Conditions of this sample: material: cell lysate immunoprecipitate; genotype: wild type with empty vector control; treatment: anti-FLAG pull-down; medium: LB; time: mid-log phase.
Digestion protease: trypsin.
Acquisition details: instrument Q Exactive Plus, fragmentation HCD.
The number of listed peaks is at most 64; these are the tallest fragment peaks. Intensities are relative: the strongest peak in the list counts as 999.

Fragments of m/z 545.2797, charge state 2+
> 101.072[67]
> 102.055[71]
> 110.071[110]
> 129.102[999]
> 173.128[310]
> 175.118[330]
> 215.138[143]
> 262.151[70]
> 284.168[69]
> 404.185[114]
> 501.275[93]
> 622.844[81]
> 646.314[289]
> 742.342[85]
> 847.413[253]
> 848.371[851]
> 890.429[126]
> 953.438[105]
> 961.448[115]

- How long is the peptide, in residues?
  The peptide has 10 residues.

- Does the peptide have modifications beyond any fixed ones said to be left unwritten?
  Yes, it bears deamidation on N4.

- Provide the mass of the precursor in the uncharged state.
  (m/z − 1.00728) × 2 = 1088.545 Da.

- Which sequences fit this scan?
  {"KISN[Deamidated]GEGVER": 0.98}

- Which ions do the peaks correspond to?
  102.055,imm E
175.118,y1
646.314,y6
848.371,y8
961.448,y9

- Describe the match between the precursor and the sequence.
  A theoretical m/z of 545.2804 puts the error at -1.2 ppm.

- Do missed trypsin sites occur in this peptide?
  The count is 1, after K1.